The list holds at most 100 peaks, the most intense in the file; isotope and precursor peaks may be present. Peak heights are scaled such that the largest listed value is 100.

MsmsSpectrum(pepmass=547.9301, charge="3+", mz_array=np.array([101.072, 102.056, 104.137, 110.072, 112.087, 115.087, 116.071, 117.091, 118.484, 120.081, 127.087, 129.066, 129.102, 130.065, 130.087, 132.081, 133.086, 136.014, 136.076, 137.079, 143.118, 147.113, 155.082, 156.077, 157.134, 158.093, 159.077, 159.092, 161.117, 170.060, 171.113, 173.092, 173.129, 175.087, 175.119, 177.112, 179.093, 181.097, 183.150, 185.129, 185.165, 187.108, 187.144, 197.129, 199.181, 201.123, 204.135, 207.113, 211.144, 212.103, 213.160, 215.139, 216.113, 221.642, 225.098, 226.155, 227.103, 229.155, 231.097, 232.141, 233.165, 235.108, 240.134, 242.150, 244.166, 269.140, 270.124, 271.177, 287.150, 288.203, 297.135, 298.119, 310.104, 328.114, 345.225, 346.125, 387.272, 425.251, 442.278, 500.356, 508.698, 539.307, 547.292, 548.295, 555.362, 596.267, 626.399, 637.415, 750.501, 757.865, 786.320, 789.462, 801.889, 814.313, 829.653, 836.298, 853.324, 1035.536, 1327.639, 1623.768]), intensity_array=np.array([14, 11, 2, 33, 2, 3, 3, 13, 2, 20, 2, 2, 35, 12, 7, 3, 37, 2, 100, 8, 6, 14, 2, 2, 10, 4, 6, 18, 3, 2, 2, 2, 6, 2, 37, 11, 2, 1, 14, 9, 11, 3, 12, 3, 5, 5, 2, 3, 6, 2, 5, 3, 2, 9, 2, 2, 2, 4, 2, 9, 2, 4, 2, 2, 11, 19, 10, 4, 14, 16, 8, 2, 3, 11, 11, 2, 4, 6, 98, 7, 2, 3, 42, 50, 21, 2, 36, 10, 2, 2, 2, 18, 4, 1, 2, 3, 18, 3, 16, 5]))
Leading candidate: QWYESHYALPLGR + a sodium ion in place of a proton (+21.982 Da) (site open)
Estimated probability: 0.90
Could also be: none found
Protein's organism: Mus musculus | Precursor neutral mass: 1640.768 Da
Fragment ions: 175.119 is y1, 232.141 is y2, 345.225 is y3, 442.278 is y4, 221.642 is y4++, 555.362 is y5, 626.399 is y6, 789.462 is y7, 1327.639 is y11, 853.324 is b6, 508.698 is b7++, 158.093 is y1-NH3, 425.251 is y4-NH3, 297.135 is b2-H2O, 298.119 is b2-NH3, 836.298 is b6-NH3, 101.072 is a1, 287.150 is a2, 143.118 is internal LG-CO, 157.134 is internal AL-CO, 171.113 is internal LG, 183.150 is internal LP-CO, 185.129 is internal AL, 207.113 is internal YA-CO, 211.144 is internal LP, 225.098 is internal SH, 235.108 is internal YA, 110.072 is immonium H, 112.087 is immonium R-NH3, 136.076 is immonium Y, 159.092 is immonium W, 137.079 is immonium Y isotope

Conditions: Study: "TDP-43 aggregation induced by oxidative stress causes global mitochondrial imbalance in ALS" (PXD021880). Organism(s): Mus musculus. The digestion used trypsin. The spectra were recorded on Q Exactive HF. The software merged each recognised isotope cluster into one peak at charge 1.